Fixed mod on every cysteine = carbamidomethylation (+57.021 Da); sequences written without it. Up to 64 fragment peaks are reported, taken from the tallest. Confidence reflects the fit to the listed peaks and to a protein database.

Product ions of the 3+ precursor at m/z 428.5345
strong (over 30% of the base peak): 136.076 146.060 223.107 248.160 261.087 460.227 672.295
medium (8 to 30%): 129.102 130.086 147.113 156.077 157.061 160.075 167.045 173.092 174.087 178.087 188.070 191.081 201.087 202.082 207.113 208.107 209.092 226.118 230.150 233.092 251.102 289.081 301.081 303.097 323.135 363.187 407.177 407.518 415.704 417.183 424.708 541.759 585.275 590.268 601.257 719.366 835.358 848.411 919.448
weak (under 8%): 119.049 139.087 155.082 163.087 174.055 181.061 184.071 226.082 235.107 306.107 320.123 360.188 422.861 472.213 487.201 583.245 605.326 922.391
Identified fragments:
147.113 y1+ +K
248.160 y2+ +T
363.187 y3+ +D
605.326 y5+ +NK
719.366 y6+ +N
360.188 y6++
848.411 y7+ +E
424.708 y7++
919.448 y8+ +A
460.227 y8++
541.759 y9++ +Y
585.275 y10++ +S
202.082 b2+ +NS
129.102 y1-H2O+
130.086 y1-NH3+
230.150 y2-H2O+
173.092 y3-H2O++
415.704 y7-H2O++
184.071 b2-H2O+
174.087 a2+
422.861 precursor-NH3+++
201.087 AE internal
207.113 YA-CO internal
223.107 SY-CO internal
233.092 SY-H2O internal
235.107 YA internal
251.102 SY internal
472.213 NNKD internal
136.076 imm. Y
Suggested sequence: NSYAENNKDTK, firm
Modifications: none
Formula: C52H82N16O22
Theoretical neutral mass: 1282.5790 Da
Matched intensity: 58%
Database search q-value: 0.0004
Protein's organism: Mytilus galloprovincialis
Measured neutral mass: 1282.582 Da
Residues whose order the peaks leave open: N7-K8

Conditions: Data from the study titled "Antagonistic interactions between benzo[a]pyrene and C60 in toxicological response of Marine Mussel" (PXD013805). Source species: Mytilus galloprovincialis. Sample details: material: digestive gland. For digestion, trypsin was used. These spectra were measured on LTQ Orbitrap Velos.